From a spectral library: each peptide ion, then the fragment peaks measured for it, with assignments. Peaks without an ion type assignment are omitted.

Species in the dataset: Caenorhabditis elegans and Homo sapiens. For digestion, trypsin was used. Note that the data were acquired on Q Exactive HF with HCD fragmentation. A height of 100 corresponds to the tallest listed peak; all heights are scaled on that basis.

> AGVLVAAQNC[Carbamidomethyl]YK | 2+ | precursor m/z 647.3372
101.0715 42 a2
129.0661 16 b2
129.1025 100 y1-H2O
130.0866 41 y1-NH3
136.0757 60 Y immonium
147.1129 96 y1
157.0967 20 int GV
171.1125 16 int VA
200.1393 14 a3
228.1345 93 b3
313.2236 19 a4
341.2193 31 b4
584.2510 16 y4
783.3445 26 y6
854.3818 59 y7
953.4535 31 y8
Match confidence: 99%

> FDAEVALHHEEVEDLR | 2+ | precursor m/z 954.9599
175.1194 22 y1
201.0883 14 int AE
263.1027 20 b2
288.2029 100 y2
300.1535 6 int AEV
316.1159 6 int DAE
334.1385 17 b3
403.2319 6 y3
415.1838 6 int DAEV
463.1789 14 b4
513.7461 10 y8^2
582.2764 13 y9^2
631.3447 5 y5
633.2897 9 b6
674.3418 6 y11^2
723.8707 10 y12^2
760.3769 9 y6
823.9108 10 y14^2
883.4279 9 b8
889.4243 17 y7
945.9369 6 prec-H2O^2
1026.4836 45 y8
1163.5416 38 y9
1276.6238 11 y10
1347.6554 18 y11
1621.6946 14 b14
Match confidence: 99%

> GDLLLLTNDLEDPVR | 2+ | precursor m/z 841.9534
173.0555 4 b2
175.1192 19 y1
187.1445 9 int LT-CO
197.1283 4 int PV
199.1805 16 int LL-CO
201.1233 6 int DL-CO
215.1392 12 int LT
227.1756 24 int LL
229.1198 5 int DL
258.1436 10 a3
286.1395 80 b3
340.2588 7 int LLL
371.2390 100 y3
381.2131 4 b4-H2O
399.2243 37 b4
484.3147 9 a5
486.2668 11 y4
512.3080 16 b5
615.3079 6 y5
728.3948 19 y6
940.4332 3 y8-NH3
957.4641 22 y8
1041.4918 5 y9-NH3
1058.5122 56 y9
1153.5804 4 y10-H2O
1171.5973 53 y10
1284.6805 31 y11
Match confidence: 99%

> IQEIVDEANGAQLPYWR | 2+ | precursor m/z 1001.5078
159.0917 10 W immonium
175.1194 33 y1
201.0876 12 int EA
215.1394 17 int EI-CO
225.1229 19 b2-NH3
240.0984 8 int QE-H2O
242.1502 75 b2
243.1348 13 int EI
258.1093 23 int QE
354.1666 10 b3-NH3
371.1925 100 b3
470.2596 10 int QEIV
484.2744 13 b4
604.2891 14 y4-NH3
621.3152 91 y4
734.4019 19 y5
862.4545 12 y6
933.4922 10 y7
990.5189 27 y8
1104.5663 34 y9
1175.5955 30 y10
1304.6409 31 y11
1419.6670 48 y12
1518.7406 48 y13
1631.8171 10 y14
1760.8693 19 y15
Match confidence: 99%

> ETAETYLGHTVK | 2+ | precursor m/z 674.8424
102.0555 46 a1
110.0718 46 H immonium
129.1025 75 y1-H2O
130.0867 43 y1-NH3
136.0757 28 Y immonium
147.1129 100 y1
173.0924 32 int TA
173.1287 18 int TV-CO
183.1128 17 int TV-H2O
201.0876 44 int AE
201.1227 28 int TV
203.1027 28 a2
213.0873 59 b2-H2O
231.0972 29 b2
284.1241 45 b3-H2O
302.1333 20 b3
347.2288 15 y3
541.3119 42 y5
654.3999 35 y6
817.4595 35 y7
918.5070 42 y8
1047.5530 21 y9
1118.5852 17 y10
Match confidence: 99%